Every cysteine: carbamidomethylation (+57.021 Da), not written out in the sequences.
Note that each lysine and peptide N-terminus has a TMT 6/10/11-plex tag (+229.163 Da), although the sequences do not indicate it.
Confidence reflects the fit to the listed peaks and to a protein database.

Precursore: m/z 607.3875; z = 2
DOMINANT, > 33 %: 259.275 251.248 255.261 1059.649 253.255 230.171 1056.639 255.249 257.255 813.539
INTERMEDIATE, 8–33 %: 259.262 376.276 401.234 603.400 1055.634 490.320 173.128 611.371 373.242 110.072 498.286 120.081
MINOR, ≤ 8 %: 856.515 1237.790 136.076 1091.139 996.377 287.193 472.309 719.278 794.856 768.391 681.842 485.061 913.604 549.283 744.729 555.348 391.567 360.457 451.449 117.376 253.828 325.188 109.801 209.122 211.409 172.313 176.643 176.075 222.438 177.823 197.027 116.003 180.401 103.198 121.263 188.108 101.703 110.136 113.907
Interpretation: GNPLLNK
Conf.: 98%
Could also be: -
Modified residues: only the fixed ones | Mass error: +0.7 ppm | Explained intensity: 23% | Cleavages seen: 6 of 6 | Organism: Mytilus galloprovincialis | Neutral mass: 1212.760 Da | Residues whose order the peaks leave open: none
Fragment matches: tag ion (230.171), y(5) (813.539), y(1) (376.276), b(2) (401.234), y(3) (603.400), y(2) (490.320), b(4) (611.371), a(2) (373.242), b(3) (498.286), b(1) (287.193), y(2)-H2O (472.309)

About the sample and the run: The sample is from Mytilus galloprovincialis. Hemolymph pools centrifuged into hemocytes and serum; urea/thiourea/CHAPS lysis, acetone precipitation, TCEP/IAA, trypsin digestion; TMT-10plex labelling (5 control, 5 infected), high-pH reversed-phase fractionation into 8 fractions; nanoLC-MS/MS on LTQ-Orbitrap Elite. The proteins underwent trypsin digestion. The instrument in this experiment was LTQ Orbitrap Elite.